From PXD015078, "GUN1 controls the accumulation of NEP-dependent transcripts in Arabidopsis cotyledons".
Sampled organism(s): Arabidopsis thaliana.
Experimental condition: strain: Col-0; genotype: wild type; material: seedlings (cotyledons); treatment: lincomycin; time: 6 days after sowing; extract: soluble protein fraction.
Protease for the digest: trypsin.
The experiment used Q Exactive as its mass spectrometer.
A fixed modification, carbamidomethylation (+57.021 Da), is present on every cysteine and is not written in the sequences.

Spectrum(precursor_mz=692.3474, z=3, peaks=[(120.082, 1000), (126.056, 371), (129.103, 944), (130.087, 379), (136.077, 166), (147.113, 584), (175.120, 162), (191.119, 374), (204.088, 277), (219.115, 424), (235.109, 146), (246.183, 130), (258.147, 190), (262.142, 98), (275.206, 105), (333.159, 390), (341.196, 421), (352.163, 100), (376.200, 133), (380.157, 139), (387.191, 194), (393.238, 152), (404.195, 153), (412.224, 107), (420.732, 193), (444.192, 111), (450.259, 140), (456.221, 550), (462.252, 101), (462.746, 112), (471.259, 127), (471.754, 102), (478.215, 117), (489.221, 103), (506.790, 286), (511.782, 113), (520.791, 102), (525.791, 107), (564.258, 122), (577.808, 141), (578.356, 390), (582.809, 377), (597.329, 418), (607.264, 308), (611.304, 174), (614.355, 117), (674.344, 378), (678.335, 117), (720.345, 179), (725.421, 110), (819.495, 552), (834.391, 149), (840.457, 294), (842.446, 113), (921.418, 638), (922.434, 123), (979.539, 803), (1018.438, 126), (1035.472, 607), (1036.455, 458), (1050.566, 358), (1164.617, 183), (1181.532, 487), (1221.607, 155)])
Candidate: RVHGFKDTVNSNLSDEEK
Confidence: 0.99
Mods: none | Elemental formula: C87H139N27O32 | Calculated monoisotopic mass: 2074.0079 Da | Bonds covered: 12 of 17 | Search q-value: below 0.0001
Ion assignments:
y1+	147.113
y5+	607.264
y6+	720.345
y7+	834.391
y8+	921.418
y9+	1035.472
b3+	393.238
b4+	450.259
b5+	597.329
b6+	725.421
b7+	840.457
b7++	420.732
b8++	471.259
b9++	520.791
b10++	577.808
b12++	678.335
y1-H2O+	129.103
y1-NH3+	130.087
y2-H2O+	258.147
y3-H2O+	387.191
y6-NH3++	352.163
y9-NH3+	1018.438
b7-NH3++	412.224
b8-H2O++	462.252
b8-NH3++	462.746
b9-H2O++	511.782
imm F	120.082